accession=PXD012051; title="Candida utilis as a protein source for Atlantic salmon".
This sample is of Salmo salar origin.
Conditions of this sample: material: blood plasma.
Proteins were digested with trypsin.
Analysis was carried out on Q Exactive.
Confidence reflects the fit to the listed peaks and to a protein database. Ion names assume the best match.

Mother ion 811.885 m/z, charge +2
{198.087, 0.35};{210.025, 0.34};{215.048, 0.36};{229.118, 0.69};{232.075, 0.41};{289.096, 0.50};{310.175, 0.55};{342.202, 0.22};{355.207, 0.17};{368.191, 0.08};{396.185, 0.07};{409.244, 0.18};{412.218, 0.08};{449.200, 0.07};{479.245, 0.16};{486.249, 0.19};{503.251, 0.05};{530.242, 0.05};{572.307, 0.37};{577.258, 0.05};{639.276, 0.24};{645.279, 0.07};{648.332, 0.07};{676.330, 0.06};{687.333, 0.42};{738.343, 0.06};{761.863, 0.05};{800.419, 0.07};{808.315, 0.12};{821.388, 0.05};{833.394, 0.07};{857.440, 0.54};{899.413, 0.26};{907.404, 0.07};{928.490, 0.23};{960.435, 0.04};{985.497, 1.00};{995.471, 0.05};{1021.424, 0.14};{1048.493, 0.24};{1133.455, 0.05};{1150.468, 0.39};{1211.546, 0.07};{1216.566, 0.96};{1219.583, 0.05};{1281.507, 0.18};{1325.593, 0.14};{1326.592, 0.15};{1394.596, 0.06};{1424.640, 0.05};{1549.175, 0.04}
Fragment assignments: 355.21 [y3 +HAK], 486.25 [y4 +M], 833.39 [y7 +FAE], 1048.49 [y9 +SQ], 1211.55 [y10 +Y], 1325.59 [y11 +N], 412.22 [b4], 645.28 [b6-17], 1326.59 [y11 isotope]
Interpretation: TPVNYSQFAEMHAK (prob. 0.90)
Mods: none
Monoisotopic mass: 1621.7559 Da
Backbone bonds with an ion: 6 of 13
From protein: phospholipid-hydroperoxide glutathione peroxidase (gpx4a, A0A1S3MM00)
Residues whose order the peaks leave open: T1-V3, S6-Q7, F8-E10, H12-K14